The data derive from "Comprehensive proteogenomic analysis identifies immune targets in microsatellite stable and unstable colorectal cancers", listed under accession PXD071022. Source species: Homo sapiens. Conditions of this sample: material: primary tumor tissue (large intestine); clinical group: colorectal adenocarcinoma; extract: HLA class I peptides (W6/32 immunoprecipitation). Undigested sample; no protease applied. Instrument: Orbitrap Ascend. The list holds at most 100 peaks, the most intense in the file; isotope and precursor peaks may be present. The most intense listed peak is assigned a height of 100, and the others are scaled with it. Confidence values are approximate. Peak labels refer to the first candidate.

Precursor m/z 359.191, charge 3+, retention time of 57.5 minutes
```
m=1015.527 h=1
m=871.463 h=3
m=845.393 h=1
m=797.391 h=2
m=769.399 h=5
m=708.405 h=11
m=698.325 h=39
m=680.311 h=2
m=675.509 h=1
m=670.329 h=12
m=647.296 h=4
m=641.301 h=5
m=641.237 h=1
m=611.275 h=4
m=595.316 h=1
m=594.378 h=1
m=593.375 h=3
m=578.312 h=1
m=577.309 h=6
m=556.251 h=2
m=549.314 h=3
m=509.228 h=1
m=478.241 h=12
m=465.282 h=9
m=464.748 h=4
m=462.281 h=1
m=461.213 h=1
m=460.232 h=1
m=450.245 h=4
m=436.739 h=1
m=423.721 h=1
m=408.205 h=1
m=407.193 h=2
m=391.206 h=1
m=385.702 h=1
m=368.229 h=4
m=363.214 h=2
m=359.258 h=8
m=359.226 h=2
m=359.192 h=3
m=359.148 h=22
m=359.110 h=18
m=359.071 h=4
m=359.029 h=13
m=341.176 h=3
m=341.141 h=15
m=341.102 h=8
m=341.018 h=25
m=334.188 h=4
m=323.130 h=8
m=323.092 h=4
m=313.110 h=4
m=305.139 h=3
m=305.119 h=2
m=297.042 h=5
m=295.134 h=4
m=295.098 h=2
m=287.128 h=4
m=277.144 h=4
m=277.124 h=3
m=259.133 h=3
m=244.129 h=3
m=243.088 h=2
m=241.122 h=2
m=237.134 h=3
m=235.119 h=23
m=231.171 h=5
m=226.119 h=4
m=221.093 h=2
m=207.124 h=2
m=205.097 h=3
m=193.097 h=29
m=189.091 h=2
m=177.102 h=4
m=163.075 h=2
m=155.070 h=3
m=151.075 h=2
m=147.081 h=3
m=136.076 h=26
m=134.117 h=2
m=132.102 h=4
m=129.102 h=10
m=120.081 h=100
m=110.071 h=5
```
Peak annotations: 110.071 [Imm-H], 120.081 [Imm-F], 132.102 [y_1], 136.076 [Imm-Y], 177.102 [a_2], 205.097 [b_2], 231.171 [y_2], 334.188 [internal-PHV], 359.192 [p+++], 363.214 [internal-KPH], 368.229 [y_3], 407.193 [internal-YDK], 462.281 [internal-KPHV], 464.748 [y_8++], 465.282 [y_4], 478.241 [internal-DKPH], 593.375 [y_5], 594.378 [y_5 isotope], 708.405 [y_6], 845.393 [b_7], 871.463 [y_7]
Sequences that fit:
* FGYDKPHVL (99%)
Monoisotopic mass: 1074.5498 Da | Share of listed intensity explained: 37% | Bonds covered: 8 of 8 | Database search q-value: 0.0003 | Precursor neutral mass: 1074.551 Da